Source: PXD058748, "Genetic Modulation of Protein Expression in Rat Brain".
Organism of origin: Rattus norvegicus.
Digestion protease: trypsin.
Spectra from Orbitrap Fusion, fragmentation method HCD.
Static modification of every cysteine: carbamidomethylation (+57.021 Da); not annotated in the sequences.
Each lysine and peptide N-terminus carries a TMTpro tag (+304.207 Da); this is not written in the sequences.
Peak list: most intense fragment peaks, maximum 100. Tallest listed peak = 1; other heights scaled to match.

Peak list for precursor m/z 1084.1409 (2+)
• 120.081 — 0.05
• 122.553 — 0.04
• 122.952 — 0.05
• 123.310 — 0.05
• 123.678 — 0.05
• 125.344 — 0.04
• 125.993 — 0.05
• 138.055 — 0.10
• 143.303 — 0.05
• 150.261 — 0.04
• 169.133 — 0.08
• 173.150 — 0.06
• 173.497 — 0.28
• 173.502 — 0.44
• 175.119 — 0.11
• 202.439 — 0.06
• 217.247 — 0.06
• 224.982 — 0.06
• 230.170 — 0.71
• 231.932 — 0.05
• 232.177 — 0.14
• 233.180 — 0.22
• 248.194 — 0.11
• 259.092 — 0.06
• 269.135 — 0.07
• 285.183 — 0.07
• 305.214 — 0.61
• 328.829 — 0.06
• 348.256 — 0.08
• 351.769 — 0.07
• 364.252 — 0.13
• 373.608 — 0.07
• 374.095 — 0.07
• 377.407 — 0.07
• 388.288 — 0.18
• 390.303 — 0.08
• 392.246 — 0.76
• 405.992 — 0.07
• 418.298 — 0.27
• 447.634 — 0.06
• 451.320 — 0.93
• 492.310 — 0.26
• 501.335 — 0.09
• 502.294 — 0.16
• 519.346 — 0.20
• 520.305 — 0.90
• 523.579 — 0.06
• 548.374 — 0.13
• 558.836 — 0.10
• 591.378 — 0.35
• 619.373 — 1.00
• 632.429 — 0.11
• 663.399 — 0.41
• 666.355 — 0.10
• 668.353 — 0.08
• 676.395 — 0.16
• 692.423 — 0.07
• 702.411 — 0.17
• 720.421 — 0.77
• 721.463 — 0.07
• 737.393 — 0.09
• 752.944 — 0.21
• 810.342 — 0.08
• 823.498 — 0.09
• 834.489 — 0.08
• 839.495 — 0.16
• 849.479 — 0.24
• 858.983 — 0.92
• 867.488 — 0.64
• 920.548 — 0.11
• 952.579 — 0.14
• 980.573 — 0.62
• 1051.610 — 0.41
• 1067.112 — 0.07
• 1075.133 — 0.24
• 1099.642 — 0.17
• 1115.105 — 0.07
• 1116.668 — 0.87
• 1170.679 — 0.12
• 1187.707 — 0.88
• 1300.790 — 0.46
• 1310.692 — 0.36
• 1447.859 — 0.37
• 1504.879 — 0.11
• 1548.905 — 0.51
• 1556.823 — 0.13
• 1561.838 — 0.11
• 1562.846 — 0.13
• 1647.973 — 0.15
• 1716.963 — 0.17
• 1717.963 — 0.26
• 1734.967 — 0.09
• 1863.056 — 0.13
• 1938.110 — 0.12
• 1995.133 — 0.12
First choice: SQVTFLAPVTRPDK (prob. 99%)
Monoisotopic mass: 2166.2658 Da | Mass error: +0.7 ppm | Intensity explained: 69% | Taxon: Rattus norvegicus | Precursor neutral mass: 2166.267 Da | Residues the ladder does not order: P8-V9, T10-R11, P12-D13
Fragment assignments:
120.081: immonium F
305.214: cleaved tag
364.252: a(1)
392.246: b(1)
451.320: y(1)
492.310: a(2)
502.294: b(2)-H2O
520.305: b(2)
558.836: y(7)^2
591.378: a(3)
619.373: b(3)
663.399: y(3)
666.355: internal PVTRPD
692.423: a(4)
702.411: b(4)-H2O
720.421: b(4)
752.944: b(11)^2
839.495: a(5)
849.479: b(5)-H2O
858.983: b(13)^2
867.488: b(5)
920.548: y(5)
952.579: a(6)
980.573: b(6)
1051.610: b(7)
1075.133: parent-H2O^2
1099.642: y(7)-NH3
1116.668: y(7)
1170.679: y(8)-NH3
1187.707: y(8)
1300.790: y(9)
1447.859: y(10)
1504.879: b(11)
1548.905: y(11)
1647.973: y(12)
1716.963: b(13)
1717.963: b(13) M+1